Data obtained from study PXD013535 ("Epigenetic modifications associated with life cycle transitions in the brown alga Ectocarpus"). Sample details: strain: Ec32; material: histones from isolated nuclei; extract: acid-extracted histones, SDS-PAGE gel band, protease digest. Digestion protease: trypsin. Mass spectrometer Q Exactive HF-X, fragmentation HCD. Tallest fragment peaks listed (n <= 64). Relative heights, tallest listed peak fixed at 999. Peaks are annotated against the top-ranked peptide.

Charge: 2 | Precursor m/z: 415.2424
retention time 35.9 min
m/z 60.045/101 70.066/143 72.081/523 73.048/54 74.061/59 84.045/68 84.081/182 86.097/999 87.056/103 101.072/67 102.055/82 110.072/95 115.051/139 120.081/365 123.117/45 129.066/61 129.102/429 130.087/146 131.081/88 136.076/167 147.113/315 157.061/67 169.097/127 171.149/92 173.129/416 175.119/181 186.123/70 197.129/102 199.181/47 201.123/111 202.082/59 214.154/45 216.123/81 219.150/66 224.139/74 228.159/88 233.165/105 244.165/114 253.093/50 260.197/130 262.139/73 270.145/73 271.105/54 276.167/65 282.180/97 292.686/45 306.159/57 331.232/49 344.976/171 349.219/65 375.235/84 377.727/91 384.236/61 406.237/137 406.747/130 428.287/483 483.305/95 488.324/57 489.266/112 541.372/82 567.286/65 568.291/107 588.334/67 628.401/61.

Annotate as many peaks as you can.
147.113 = y1 +K | 260.197 = y2 +L | 331.232 = y3 +A | 428.287 = y4 +P | 541.372 = y5 +L | 628.401 = y6 +S | 115.051 = b2 +GG | 202.082 = b3 +S | 129.102 = y1-H2O | 130.087 = y1-NH3 | 349.219 = y7-H2O++ | 377.727 = y8-H2O++ | 271.105 = b4-H2O | 87.056 = a2 | 406.237 = prec-H2O++ | 282.180 = int LPA | 60.045 = immonium S | 70.066 = immonium P | 84.081 = immonium K-NH3 | 86.097 = immonium L/I

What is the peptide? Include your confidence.
GGSSLPALK, high

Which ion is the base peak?
At m/z 86.097 the ion is immonium L/I, which denotes the immonium ion of leucine or isoleucine.

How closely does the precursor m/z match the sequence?
The mass error is -0.3 ppm, as the calculated m/z is 415.2425.

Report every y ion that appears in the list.
y1, y2, y3, y4, y5 and y6.